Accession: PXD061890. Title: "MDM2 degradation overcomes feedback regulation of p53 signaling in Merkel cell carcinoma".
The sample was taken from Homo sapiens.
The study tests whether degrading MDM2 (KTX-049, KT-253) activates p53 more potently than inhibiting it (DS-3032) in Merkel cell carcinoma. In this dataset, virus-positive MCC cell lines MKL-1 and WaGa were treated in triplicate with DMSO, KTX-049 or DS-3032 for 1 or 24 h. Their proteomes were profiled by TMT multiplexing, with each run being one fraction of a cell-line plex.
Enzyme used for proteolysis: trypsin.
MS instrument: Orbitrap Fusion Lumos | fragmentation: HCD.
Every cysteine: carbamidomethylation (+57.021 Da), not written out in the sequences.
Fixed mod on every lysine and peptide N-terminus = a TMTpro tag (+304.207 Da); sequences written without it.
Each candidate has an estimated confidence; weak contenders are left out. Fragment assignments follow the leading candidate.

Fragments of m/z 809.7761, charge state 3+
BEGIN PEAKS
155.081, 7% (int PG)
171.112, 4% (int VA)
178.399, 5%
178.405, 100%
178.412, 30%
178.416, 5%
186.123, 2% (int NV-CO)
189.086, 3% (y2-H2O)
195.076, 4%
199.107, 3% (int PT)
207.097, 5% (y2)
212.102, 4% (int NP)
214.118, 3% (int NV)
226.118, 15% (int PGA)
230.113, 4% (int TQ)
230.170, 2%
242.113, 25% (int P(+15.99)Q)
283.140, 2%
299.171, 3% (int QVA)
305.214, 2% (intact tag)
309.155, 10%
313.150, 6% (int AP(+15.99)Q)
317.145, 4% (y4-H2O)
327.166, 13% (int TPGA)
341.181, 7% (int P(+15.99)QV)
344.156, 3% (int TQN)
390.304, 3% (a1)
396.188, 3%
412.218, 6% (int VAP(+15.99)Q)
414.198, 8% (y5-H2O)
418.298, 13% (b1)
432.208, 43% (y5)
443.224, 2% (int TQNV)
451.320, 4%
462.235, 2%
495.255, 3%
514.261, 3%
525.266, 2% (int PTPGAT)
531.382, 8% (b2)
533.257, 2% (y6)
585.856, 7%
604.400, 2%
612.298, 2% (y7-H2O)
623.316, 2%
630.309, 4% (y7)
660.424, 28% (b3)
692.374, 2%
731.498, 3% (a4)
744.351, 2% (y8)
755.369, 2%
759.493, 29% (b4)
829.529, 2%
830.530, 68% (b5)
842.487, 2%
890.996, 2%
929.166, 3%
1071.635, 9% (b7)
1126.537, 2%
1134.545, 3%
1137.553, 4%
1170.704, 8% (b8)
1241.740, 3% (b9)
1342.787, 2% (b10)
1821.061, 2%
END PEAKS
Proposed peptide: IIEVAP(+15.99)QVATQNVNPTPGATS
Confidence: 0.75
Other possibilities: none
Precursor neutral mass: 2426.306 Da